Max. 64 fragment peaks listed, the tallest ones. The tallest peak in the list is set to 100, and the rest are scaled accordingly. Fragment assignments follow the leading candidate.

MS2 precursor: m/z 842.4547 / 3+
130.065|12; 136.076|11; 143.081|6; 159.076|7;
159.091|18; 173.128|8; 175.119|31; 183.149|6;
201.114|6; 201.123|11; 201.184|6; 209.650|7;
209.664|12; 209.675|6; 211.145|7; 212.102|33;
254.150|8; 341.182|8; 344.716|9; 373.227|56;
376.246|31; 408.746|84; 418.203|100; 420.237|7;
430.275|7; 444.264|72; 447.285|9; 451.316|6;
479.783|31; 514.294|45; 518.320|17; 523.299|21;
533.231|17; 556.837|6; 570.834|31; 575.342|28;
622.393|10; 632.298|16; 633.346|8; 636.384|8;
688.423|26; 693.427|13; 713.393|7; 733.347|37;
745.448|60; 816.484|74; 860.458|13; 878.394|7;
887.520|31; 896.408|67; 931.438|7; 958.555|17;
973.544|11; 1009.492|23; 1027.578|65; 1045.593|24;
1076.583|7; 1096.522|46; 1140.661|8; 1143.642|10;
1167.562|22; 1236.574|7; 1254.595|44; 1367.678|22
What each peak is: 175.119 [y(1) +R], 418.203 [y(4) +GGE], 533.231 [y(5) +D], 632.298 [y(6) +V], 733.347 [y(7) +T], 896.408 [y(8) +Y], 1009.492 [y(9) +L], 1096.522 [y(10) +S], 1167.562 [y(11) +A], 1254.595 [y(12) +S], 1367.678 [y(13) +L], 376.246 [b(1) +(itraq8)-A], 447.285 [b(2) +A], 518.320 [b(3) +A], 575.342 [b(4) +G], 688.423 [b(5) +L], 745.448 [b(6) +G], 816.484 [b(7) +A], 887.520 [b(8) +A], 958.555 [b(9) +A], 1045.593 [b(10) +S], 878.394 [y(8)-H2O], 1236.574 [y(12)-H2O], 1027.578 [b(10)-H2O], 1140.661 [b(11)-H2O], 143.081 [internal AA], 159.076 [internal AS], 173.128 [internal SL-CO], 201.123 [internal SL], 136.076 [imm. Y]
Putative IDs:
- (itraq8)-AAAGLGAAASLLSASLYTVDGGER | 99%
Modifications: an iTRAQ 8-plex tag on the N-terminus | Molecular formula: C102[13C]7H181N30[15N]O37 | Monoisotopic mass: 2524.3440 Da | Matched intensity: 59% | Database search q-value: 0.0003 | Stretches of unproven order: G21-E23

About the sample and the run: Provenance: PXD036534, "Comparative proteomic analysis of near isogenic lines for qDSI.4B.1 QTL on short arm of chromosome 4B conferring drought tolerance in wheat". Species of origin: Triticum aestivum. Recorded for this sample: strain: near-isogenic line pair qDSI.4B.1-8; material: flag leaf; time: 7 days after anthesis; fraction: 8. The protease used was trypsin. These spectra were measured on Q Exactive HF.